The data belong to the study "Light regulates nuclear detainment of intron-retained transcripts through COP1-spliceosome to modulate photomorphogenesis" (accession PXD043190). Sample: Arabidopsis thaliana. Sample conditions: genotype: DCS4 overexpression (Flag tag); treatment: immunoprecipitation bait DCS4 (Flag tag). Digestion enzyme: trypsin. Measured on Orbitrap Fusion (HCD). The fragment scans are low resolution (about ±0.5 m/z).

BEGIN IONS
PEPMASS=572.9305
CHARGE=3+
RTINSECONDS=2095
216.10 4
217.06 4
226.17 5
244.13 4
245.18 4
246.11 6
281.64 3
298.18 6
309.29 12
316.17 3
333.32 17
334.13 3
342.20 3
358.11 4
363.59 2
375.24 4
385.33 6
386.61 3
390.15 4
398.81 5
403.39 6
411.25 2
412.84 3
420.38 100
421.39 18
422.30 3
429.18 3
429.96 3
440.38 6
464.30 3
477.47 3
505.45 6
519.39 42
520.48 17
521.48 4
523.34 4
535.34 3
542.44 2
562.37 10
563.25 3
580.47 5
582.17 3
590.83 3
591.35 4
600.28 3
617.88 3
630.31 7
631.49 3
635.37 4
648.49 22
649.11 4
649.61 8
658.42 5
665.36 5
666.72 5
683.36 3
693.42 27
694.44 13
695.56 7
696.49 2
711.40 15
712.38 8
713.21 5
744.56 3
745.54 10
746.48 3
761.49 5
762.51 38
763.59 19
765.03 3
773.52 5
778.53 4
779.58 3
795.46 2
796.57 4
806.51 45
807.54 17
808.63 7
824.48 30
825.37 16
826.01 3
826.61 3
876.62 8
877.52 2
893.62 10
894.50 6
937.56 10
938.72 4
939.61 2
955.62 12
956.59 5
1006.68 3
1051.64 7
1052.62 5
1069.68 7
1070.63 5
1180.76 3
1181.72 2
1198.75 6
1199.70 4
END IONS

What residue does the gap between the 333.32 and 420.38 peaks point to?
The difference is 87.06, which corresponds to serine (S), residue mass 87.03.

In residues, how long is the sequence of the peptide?
16 residues in total.

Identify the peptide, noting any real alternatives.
{"EGAQHGMLMNEVSGTR": "firm, 99%"}

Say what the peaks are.
y4: 420.38
b8-H2O: 806.51
y5: 519.39
y7: 762.51
b8: 824.48
y6: 648.49
y7 M+1: 763.59
y4 M+1: 421.39
b8-H2O M+1: 807.54
y3: 333.32
y5 M+1: 520.48
b8 M+1: 825.37
b7: 711.40
b9: 955.62
y8: 893.62
b6-H2O: 562.37
y7-NH3: 745.54
b9-H2O: 937.56
b7 M+1: 712.38
y8 M+1: 894.50
b9 M+1: 956.59
b5: 523.34
b9-H2O M+1: 938.72
b10^2+: 535.34
b8^2+: 412.84
b6-H2O M+1: 563.25
y7-NH3 M+1: 746.48
y9: 1006.68

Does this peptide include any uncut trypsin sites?
It has none.